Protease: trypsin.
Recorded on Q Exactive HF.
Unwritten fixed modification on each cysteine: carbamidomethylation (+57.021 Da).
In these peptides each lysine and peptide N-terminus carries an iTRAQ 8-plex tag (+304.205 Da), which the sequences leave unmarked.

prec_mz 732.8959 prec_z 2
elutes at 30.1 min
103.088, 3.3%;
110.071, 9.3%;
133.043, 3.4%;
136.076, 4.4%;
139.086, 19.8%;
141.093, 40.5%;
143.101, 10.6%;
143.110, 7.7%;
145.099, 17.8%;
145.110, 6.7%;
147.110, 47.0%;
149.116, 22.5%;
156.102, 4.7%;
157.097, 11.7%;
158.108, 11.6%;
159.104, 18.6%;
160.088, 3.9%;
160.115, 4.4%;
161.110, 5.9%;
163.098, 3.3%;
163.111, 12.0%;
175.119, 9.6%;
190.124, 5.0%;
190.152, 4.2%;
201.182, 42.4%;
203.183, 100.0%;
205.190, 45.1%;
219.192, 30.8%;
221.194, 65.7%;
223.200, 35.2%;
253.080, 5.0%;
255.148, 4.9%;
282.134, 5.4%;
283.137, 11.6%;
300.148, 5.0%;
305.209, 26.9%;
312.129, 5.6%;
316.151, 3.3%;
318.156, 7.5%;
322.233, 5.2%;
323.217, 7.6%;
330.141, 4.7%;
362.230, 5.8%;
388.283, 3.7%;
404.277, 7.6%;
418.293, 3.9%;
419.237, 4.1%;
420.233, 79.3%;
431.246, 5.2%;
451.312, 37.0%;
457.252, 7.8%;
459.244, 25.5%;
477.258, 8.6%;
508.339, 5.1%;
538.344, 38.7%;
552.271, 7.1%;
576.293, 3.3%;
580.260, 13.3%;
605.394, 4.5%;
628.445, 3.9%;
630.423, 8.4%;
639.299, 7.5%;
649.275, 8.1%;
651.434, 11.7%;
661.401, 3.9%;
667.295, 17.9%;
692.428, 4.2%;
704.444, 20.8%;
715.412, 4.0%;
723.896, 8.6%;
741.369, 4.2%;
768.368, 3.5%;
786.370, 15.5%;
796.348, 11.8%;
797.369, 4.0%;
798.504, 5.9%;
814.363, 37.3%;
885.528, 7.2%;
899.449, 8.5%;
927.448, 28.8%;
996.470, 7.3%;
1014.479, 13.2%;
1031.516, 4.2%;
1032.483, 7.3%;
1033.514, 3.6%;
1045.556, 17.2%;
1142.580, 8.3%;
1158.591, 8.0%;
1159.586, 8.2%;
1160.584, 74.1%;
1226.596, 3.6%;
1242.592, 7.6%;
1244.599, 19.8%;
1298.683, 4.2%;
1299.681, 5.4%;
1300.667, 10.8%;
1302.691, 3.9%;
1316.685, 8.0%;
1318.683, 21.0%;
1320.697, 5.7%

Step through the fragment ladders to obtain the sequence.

The precursor ion (m/z 732.8959, charge 2+) has a neutral mass of 1463.777 Da.

y ions in order from the C-terminus, measured from water plus a proton (19.018):
y1 451.312: +432.294 = K(+304.21)
y2 538.344: +87.032 = S
y3 651.434: +113.090 = L/I
y4 798.504: +147.070 = F
y5 885.528: +87.024 = S
y6 1045.556: +160.028 = C(+57.02)
Last y -> MH+ (whole peptide): 419.23 = D with the terminal +304.21

Beginning at a proton (1.007), read the b ions from the N-terminus:
b1 420.233: +419.226 = D with the terminal +304.21
b2 580.260: +160.027 = C(+57.02)
b3 667.295: +87.035 = S
b4 814.363: +147.068 = F
b5 927.448: +113.085 = L/I
b6 1014.479: +87.031 = S
How far from the last b ion to MH+ minus water? 432.29 = K(+304.21)

The peptide matched here is DCSFISK; its mass is calculated as 1463.790 Da. Note that the steps do not separate L from I.

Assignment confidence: 0.90
Explained peaks:
ion	m/z
Imm-C(cam)	133.043
whole tag	305.209
b1	420.233
y1	451.312
y2	538.344
a2	552.271
b2	580.260
a3	639.299
y3	651.434
b3	667.295
precursor-H2O++	723.896
a4	786.370
b4-H2O	796.348
y4	798.504
b4	814.363
y5	885.528
a5	899.449
b5	927.448
b6-H2O	996.470
b6	1014.479
y6	1045.556